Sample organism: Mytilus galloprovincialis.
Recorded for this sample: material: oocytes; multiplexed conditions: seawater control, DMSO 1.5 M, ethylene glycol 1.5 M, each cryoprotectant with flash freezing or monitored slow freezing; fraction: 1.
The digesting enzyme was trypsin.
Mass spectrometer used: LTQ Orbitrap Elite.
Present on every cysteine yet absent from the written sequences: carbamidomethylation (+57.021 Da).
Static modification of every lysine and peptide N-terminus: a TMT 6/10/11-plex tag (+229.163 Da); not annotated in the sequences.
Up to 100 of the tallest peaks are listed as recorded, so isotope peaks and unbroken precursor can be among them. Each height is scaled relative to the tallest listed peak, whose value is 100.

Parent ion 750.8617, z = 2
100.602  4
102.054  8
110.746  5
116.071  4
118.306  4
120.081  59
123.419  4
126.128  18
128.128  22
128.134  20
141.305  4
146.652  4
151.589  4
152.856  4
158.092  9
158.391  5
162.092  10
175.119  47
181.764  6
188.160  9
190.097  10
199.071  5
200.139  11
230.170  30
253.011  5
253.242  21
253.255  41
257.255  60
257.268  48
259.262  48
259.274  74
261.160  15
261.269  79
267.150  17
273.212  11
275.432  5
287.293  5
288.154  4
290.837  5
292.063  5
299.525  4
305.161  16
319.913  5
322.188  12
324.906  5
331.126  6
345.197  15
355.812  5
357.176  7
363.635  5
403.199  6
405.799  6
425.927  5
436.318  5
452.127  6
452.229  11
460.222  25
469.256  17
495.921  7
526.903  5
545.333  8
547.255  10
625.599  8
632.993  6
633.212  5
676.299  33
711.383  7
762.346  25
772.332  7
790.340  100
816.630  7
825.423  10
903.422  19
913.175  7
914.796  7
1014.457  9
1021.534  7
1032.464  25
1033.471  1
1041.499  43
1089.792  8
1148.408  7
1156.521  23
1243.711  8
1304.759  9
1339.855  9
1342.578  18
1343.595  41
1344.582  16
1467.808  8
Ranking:
1) DDSENLEFFR - 99%
PTMs: only the fixed ones
Calculated mass: 1499.7095 Da
Intensity explained: 45%
Bond coverage: 9 of 9
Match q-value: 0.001
Protein: Armadillo repeat-containing domain-containing protein (MGAL_10B055326, A0A8B6CT71)
Organism: Mytilus galloprovincialis
Precursor neutral mass: 1499.709 Da
Residues whose order the peaks leave open: none
Assignments: 102.054 immonium E, 120.081 immonium F, 126.128 reporter, 128.128 reporter, 128.134 reporter, 158.092 y1-NH3+, 175.119 y1+, 230.170 tag ion, 305.161 y2-NH3+, 322.188 y2+, 331.126 SEN internal, 345.197 b1+, 357.176 ENL internal, 452.229 y3-NH3+, 460.222 b2+, 469.256 y3+, 547.255 b3+, 676.299 b4+, 711.383 y5+, 762.346 a5+, 772.332 b5-H2O+, 790.340 b5+, 825.423 y6+, 903.422 b6+, 1014.457 b7-H2O+, 1032.464 b7+, 1033.471 b7+ isotope, 1041.499 y8+, 1156.521 y9+